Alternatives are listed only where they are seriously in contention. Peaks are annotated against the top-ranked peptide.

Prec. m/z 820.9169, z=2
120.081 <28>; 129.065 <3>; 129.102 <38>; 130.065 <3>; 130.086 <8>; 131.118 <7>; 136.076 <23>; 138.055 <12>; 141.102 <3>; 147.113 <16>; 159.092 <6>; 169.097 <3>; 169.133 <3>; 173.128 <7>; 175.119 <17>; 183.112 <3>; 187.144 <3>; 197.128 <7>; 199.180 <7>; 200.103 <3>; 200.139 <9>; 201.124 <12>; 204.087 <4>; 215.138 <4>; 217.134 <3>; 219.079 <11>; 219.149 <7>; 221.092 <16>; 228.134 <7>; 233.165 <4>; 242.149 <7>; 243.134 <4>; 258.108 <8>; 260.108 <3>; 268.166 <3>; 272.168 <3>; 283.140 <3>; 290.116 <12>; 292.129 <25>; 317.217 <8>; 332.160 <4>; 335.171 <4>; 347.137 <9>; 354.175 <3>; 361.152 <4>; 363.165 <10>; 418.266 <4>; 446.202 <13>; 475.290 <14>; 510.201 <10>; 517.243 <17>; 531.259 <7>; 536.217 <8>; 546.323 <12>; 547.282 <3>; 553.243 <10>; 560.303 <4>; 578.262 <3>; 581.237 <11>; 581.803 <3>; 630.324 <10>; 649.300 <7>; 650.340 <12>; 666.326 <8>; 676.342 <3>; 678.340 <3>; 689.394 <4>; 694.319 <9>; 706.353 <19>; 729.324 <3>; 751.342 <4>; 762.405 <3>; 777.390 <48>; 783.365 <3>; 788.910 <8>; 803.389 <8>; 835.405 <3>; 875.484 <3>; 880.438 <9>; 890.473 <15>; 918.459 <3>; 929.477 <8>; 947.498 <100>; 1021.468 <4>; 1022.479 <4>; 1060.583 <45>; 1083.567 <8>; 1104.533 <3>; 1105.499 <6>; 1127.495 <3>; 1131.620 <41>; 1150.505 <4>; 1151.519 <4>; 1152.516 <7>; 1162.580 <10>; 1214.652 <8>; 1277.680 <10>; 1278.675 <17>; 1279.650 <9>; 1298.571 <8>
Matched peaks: y1 (147.113), y3 (317.217), y4 (418.266), y5 (475.290), y6 (546.323), y7 (706.353), y8 (777.390), y9 (890.473), y10 (947.498), y11 (1060.583), y12 (1131.620), b2 (221.092), b3 (292.129), b4 (363.165), b5 (510.201), b6 (581.237), b7 (694.319), b8 (751.342), y1-H2O (129.102), y1-NH3 (130.086), y10-H2O (929.477), y13-CH4SO (1214.652), b5-CH4SO (446.202), b6-CH4SO (517.243), b7-CH4SO (630.324), a4 (335.171), a6 (553.243), a7 (666.326), prec-CH4SO^2 (788.910), int. GA (129.065), int. GAA (200.103), int. AM[Oxidation] (219.079), int. ALG (242.149), int. AAM[Oxidation] (290.116), int. M[Oxidation]AL (332.160), int. GAAM[Oxidation] (347.137), int. AAM[Oxidation]A (361.152), imm. Y (136.076)
Candidate: YGAAM[Oxidation]ALGIAC[Carbamidomethyl]AGTGLK
Estimated probability: 0.90
Other possibilities: -
PTMs: oxidation on M5 and carbamidomethylation on C11
Elemental formula: C70H117N19O22S2
Calculated monoisotopic mass: 1639.8062 Da
Bond coverage: 14 of 16
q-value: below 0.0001
Observed mass: 1639.819 Da

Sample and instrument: Organism(s): Nasonia vitripennis. Proteins were cut into peptides with trypsin. The instrument was Q Exactive HF.